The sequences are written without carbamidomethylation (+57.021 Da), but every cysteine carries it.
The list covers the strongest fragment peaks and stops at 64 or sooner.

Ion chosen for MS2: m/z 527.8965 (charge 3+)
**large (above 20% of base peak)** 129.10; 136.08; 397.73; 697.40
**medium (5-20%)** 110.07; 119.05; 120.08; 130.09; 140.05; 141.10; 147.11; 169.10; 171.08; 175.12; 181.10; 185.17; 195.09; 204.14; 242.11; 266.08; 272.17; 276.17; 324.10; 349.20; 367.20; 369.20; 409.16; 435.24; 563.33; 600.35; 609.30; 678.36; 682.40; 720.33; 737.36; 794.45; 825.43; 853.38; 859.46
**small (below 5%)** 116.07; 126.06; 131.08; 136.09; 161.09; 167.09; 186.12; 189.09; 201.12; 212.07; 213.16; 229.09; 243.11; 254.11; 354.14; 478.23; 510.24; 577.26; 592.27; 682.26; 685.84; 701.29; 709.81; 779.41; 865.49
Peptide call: YCKDDYQNQYGK [99%]
Modified residues: only the fixed ones
Elemental formula: C68H96N18O24S
Error: +7.0 ppm
Bonds covered: 8 of 11
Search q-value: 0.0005
Protein match: LIM zinc-binding domain-containing protein (NEMVEDRAFT_v1g164443, A7RZ98)
Position in protein: 53-64
Organism: Nematostella vectensis
Neutral mass: 1580.668 Da
Cleavage: one end was not made by the enzyme
Matched peaks: [(147.11, "y1"), (204.14, "y2"), (367.20, "y3"), (609.30, "y5"), (737.36, "y6"), (709.81, "y11^2+"), (324.10, "b2"), (682.26, "b5"), (129.10, "y1-H2O"), (130.09, "y1-NH3"), (186.12, "y2-H2O"), (478.23, "y4-NH3"), (592.27, "y5-NH3"), (720.33, "y6-NH3"), (701.29, "y11-NH3^2+"), (136.08, "Y immonium")]

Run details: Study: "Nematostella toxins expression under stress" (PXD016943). Sample source (organism): Nematostella vectensis. Conditions of this sample: material: whole polyps (3 females pooled); strain: North Carolina population; treatment: control (20 °C, normal conditions). The proteins had been digested by trypsin. Fragmentation: HCD; instrument: Q Exactive.